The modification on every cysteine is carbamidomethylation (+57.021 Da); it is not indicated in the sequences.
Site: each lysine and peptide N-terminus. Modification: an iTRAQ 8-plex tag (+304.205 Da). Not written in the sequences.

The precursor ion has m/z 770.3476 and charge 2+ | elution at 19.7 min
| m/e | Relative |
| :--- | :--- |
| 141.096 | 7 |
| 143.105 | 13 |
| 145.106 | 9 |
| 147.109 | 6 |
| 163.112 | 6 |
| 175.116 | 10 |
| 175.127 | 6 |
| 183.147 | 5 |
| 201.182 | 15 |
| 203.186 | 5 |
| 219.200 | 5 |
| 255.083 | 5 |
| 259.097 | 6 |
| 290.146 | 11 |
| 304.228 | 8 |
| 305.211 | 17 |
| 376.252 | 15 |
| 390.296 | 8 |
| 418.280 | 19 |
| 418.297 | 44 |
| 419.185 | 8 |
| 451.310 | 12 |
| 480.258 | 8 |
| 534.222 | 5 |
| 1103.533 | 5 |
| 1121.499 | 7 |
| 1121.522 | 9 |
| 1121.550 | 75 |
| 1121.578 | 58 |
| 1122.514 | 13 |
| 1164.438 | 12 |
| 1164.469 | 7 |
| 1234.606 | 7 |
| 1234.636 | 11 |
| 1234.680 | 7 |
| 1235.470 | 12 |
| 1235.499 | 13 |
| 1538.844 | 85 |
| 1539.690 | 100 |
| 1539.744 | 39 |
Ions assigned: 175.116 y1, 290.146 y2, 419.185 y3, 534.222 y4, 1164.469 y8, 376.252 b1, 1121.522 b6, 259.097 y4-NH3 2+, 305.211 whole tag
Sequence: AWWEEDEDR - 90%
Mods: only the fixed ones
Chemical formula: C61[13C]7H94N17[15N]O23
Bond coverage: 5 of 8
Observed mass: 1538.681 Da

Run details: The biological source of the sample is Arachis hypogaea. Experimental condition: run type: fraction series; material: shell; extract: high-pH reversed-phase peptide fraction; itraq channels: mixed treatment conditions. Digested with trypsin. Instrument | TripleTOF 5600.